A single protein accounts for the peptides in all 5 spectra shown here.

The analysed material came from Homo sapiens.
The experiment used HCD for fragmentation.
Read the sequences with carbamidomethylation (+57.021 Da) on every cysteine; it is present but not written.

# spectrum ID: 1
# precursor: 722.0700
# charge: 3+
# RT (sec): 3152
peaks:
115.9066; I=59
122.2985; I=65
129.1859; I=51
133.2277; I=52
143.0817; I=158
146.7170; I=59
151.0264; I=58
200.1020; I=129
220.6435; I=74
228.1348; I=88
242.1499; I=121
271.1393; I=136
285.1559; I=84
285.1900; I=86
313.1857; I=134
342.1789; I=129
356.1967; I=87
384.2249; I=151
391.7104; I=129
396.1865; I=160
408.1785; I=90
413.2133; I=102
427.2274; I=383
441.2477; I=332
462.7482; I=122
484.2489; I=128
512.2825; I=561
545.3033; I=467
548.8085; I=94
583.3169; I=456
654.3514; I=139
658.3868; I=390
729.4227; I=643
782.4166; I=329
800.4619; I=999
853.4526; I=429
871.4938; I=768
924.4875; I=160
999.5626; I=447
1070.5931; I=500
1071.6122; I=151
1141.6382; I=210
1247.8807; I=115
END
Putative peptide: AAVQAAAAQAAVAAQAAALEQLR - 0.90
Peak identities: y7 = 800.4619; y8 = 871.4938; y6 = 729.4227; b6 = 512.2825; y10 = 1070.5931; y4 = 545.3033; b7 = 583.3169; y9 = 999.5626; b10 = 853.4526; y5 = 658.3868; b5 = 441.2477; b9 = 782.4166; y11 = 1141.6382; b11 = 924.4875; b2 = 143.0817; b8 = 654.3514; int(QAA) = 271.1393; int(AAVA) = 313.1857; int(QA) = 200.1020; int(QAAA) = 342.1789; b3 = 242.1499; int(VQ) = 228.1348; int(AAAA) = 285.1559

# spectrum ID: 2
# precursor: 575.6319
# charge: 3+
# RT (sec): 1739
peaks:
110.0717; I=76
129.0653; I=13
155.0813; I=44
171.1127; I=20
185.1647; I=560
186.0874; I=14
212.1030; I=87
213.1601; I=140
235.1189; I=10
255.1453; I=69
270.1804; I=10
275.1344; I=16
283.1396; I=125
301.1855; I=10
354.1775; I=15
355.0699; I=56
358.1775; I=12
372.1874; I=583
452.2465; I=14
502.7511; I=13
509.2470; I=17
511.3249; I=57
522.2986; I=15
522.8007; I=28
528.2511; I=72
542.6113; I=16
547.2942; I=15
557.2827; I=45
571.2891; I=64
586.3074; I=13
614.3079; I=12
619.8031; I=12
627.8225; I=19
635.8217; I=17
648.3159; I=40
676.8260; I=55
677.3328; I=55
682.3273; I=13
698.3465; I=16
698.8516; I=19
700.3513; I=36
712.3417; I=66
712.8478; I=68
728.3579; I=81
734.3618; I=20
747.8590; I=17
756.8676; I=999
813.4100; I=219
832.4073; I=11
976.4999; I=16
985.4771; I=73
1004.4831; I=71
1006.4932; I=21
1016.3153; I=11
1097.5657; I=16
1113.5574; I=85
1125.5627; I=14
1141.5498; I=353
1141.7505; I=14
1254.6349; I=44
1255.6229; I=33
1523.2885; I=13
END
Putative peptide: VLGGQERPGPGPAHPGGAA - 0.99
Peak identities: y17^2 = 756.8676; y5 = 372.1874; a2 = 185.1647; y18^2 = 813.4100; b2 = 213.1601; int(PGGA) = 283.1396; int(GPG) = 212.1030; y16^2 = 728.3579; Imm-H = 110.0717; y12 = 985.4771; y13^2 = 571.2891; y8 = 677.3328; int(PGPAHP) = 557.2827; int(PG) = 155.0813; int(LG) = 171.1127; y9 = 734.3618; y6 = 509.2470; y14^2 = 635.8217; y17-H2O^2 = 747.8590; y4 = 275.1344; y18^3 = 542.6113; int(GQ) = 186.0874; int(GA) = 129.0653; int(HP) = 235.1189; b3 = 270.1804

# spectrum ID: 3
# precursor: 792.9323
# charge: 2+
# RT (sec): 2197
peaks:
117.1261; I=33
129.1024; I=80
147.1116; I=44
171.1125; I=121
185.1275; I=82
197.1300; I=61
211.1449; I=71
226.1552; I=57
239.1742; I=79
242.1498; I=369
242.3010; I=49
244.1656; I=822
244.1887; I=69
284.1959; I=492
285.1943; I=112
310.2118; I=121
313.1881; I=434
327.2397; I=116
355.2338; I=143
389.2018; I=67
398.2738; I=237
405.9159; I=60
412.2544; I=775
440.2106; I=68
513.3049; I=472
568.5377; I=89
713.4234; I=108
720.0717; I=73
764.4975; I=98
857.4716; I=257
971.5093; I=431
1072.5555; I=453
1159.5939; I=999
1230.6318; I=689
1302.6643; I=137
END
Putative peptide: LGLAASTNGSSITPAPK - 0.99
Peak identities: y12 = 1159.5939; y2 = 244.1656; y4 = 412.2544; y13 = 1230.6318; b3 = 284.1959; b6 = 513.3049; b12 = 1072.5555; int(GLAA) = 313.1881; y10 = 971.5093; int(GLA) = 242.1498; y9 = 857.4716; b4 = 355.2338; b2 = 171.1125; a4 = 327.2397; y7 = 713.4234; int(LA) = 185.1275; y1-H2O = 129.1024; int(SSIT) = 389.2018; y2-H2O = 226.1552; y1 = 147.1116

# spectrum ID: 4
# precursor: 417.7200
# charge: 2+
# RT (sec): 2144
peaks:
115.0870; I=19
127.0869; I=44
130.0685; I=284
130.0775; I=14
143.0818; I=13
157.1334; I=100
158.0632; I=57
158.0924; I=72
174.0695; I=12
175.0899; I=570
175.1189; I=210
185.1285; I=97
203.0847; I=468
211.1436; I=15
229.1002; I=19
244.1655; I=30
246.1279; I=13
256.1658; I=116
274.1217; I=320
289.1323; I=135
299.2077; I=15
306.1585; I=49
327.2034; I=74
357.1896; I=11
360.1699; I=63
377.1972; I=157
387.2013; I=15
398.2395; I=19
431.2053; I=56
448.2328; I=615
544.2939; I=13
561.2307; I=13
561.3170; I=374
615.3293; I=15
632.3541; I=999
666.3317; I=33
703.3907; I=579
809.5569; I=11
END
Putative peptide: MAALAAMR - 0.99
Peak identities: y6 = 632.3541; y4 = 448.2328; y7 = 703.3907; a2 = 175.0899; b2 = 203.0847; y5 = 561.3170; b3 = 274.1217; y1 = 175.1189; y3 = 377.1972; y2-NH3 = 289.1323; int(AAL) = 256.1658; int(AL-CO) = 157.1334; int(AL) = 185.1285; int(AALA) = 327.2034; y1-NH3 = 158.0924; y3-NH3 = 360.1699; y4-NH3 = 431.2053; y2 = 306.1585; int(AA-CO) = 115.0870; b4 = 387.2013; y6-NH3 = 615.3293; int(AA) = 143.0818; y5-NH3 = 544.2939; a3 = 246.1279

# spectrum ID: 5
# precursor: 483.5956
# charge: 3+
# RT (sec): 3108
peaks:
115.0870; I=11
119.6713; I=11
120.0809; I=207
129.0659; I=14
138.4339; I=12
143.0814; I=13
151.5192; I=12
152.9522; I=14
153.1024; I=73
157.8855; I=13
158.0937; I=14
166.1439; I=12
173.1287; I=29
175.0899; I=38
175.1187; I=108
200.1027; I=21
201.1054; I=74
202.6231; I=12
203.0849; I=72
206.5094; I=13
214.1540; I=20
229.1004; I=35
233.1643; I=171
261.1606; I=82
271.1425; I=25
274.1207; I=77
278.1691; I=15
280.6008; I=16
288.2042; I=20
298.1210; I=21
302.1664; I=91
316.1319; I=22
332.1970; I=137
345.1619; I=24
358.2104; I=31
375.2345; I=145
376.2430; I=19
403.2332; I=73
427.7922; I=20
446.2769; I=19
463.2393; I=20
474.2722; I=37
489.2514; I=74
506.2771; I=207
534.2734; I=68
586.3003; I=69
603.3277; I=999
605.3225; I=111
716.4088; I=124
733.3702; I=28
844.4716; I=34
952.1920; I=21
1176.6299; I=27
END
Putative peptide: FLAMAAQLPMSIR - 0.99
Peak identities: y5 = 603.3277; y4 = 506.2771; Imm-F = 120.0809; a2 = 233.1643; y3 = 375.2345; b3 = 332.1970; y6 = 716.4088; y1 = 175.1187; y5^2 = 302.1664; b2 = 261.1606; int(AMA) = 274.1207; int(PM-CO) = 201.1054; y4-NH3 = 489.2514; int(AM) = 203.0849; y5-NH3 = 586.3003; b5 = 534.2734; int(AM-CO) = 175.0899; int(PM) = 229.1004; y7 = 844.4716; y3-NH3 = 358.2104; b7 = 733.3702; int(AAQ) = 271.1425; int(AMAA) = 345.1619; int(PMS) = 316.1319; int(AQ) = 200.1027; int(PMS-H2O) = 298.1210; b4 = 463.2393; y2 = 288.2042; y1-NH3 = 158.0937; int(AA) = 143.0814; int(AA-CO) = 115.0870

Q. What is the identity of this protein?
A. AT-rich interactive domain-containing protein 3A (ARID3A, Q99856).

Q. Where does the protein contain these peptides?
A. MAALAAMR (59-66), VLGGQERPGPGPAHPGGAA (191-209), LGLAASTNGSSITPAPK (380-396), AAVQAAAAQAAVAAQAAALEQLR (428-450), FLAMAAQLPMSIR (482-494).

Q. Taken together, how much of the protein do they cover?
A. 80 of the 593 residues, or 13%.